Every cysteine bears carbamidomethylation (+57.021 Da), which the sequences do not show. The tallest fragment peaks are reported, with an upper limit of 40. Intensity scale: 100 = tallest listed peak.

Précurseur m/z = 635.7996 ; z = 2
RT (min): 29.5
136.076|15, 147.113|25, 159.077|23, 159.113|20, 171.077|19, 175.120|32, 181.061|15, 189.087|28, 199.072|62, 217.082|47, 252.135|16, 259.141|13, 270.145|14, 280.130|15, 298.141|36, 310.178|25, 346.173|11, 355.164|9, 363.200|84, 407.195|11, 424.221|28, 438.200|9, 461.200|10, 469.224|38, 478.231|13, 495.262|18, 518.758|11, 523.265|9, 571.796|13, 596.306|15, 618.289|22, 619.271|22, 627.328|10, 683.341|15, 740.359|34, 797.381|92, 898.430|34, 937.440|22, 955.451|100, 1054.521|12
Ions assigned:
- y10, 955.451
- y8, 797.381
- b2-H2O, 199.072
- b2, 217.082
- y10-H2O 2+, 469.224
- b3-H2O, 298.141
- y7, 740.359
- y9, 898.430
- a2, 189.087
- y3, 424.221
- y2, 310.178
- y1, 147.113
- int(GT), 159.077
- y10-H2O, 937.440
- y4, 495.262
- y5, 596.306
- immonium Y, 136.076
- y6, 683.341
- y10 2+, 478.231
- y11, 1054.521
- y3-NH3, 407.195
- y11-H2O 2+, 518.758
- b4-H2O, 355.164
Match: ESVGTGGSTANYK
Posterior probability: 0.99
Close rivals: nothing close
Chemical formula: C52H83N15O22
Monoisotopic mass: 1269.5837 Da
Mass error: +0.7 ppm
Share of listed intensity explained: 68%
Cleavages seen: 11 of 12
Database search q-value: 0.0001
Organism: Bombyx mori
Neutral mass: 1269.585 Da
Order not fixed by the main ion series: E1-S2

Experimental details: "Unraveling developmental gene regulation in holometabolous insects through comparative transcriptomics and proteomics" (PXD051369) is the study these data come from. The origin of the sample is Bombyx mori. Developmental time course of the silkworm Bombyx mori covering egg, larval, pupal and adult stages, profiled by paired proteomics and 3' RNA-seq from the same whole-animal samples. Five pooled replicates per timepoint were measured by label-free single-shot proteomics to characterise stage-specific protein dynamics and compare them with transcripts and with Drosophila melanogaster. Conditions of this sample: material: whole animal; time: pupa, day 3 post-pupation; stage: pupa. The proteins were cleaved with trypsin. How were the spectra acquired? On Orbitrap Exploris 480, using HCD.